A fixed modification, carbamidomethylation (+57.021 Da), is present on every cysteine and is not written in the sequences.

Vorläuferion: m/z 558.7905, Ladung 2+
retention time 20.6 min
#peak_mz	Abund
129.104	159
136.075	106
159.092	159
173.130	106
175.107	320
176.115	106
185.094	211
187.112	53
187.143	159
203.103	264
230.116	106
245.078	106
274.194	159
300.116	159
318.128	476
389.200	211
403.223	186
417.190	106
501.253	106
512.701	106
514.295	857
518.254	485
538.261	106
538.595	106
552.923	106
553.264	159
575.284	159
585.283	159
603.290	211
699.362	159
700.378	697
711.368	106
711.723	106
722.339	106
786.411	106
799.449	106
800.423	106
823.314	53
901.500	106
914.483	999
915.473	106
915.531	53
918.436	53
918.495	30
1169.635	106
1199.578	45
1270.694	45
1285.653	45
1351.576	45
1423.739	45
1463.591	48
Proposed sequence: TTDVWPIER, probability 90%
Molecular formula: C50H77N13O16 | Error: +4.8 ppm | Explained intensity: 51% | Bonds covered: 4 of 8
Fragment annotation: {"imm. W": 159.092, "a2": 175.107, "b2-H2O": 185.094, "b2": 203.103, "b3-H2O": 300.116, "b3": 318.128, "a4": 389.200, "b4": 417.190, "y4": 514.295, "y5": 700.378, "y6": 799.449, "y7": 914.483}

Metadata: Sample conditions: organism: Schwanniomyces etchellsii; strain: CECT 11406; material: yeast cells. Protease for the digest: trypsin. Spectra from TripleTOF 6600+.